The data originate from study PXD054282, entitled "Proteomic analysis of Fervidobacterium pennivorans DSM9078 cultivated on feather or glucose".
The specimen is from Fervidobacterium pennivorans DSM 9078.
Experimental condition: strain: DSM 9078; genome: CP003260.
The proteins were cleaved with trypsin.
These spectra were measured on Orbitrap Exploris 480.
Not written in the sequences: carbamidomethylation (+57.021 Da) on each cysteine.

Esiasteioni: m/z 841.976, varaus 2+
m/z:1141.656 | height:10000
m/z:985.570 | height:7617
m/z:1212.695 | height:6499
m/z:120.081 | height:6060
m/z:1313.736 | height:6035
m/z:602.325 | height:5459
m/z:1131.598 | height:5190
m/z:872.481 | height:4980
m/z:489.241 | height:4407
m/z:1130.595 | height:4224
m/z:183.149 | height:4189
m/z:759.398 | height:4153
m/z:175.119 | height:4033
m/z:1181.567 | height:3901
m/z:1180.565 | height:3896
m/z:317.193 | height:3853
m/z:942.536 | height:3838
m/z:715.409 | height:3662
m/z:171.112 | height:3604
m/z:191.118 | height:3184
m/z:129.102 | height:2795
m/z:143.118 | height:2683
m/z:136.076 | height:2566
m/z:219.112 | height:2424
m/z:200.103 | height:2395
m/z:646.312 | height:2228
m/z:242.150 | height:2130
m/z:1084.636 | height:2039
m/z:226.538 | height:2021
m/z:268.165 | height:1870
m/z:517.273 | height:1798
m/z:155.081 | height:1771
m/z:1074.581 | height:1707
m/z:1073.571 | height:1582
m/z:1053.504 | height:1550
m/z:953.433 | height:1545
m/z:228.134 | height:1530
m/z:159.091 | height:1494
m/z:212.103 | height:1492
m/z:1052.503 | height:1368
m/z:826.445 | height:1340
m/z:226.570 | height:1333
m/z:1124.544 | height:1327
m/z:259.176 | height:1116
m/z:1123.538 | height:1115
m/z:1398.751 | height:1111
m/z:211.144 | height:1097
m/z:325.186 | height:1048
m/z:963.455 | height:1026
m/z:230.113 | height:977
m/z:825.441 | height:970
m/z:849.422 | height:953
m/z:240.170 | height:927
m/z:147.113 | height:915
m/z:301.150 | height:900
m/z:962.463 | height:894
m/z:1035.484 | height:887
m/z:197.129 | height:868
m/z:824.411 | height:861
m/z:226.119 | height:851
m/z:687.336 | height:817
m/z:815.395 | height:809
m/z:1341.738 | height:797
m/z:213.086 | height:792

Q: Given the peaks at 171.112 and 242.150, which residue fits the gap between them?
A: Subtraction gives 71.038, which matches the residue mass of alanine (A) (71.037).

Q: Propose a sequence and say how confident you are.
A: GLAQTAGVLLLENVER
Posterior probability: 99%
Alternatives: n/a

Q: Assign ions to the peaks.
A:
a2 143.118
b2 171.112
y1 175.119
TAG-H2O internal 212.103
AGV internal 228.134
TAG internal 230.113
b3 242.150
AQT internal 301.150
y4 517.273
y5 646.312
y6 759.398
y7 872.481
y8 985.570
y9 1084.636
y10 1141.656
y11 1212.695
y12 1313.736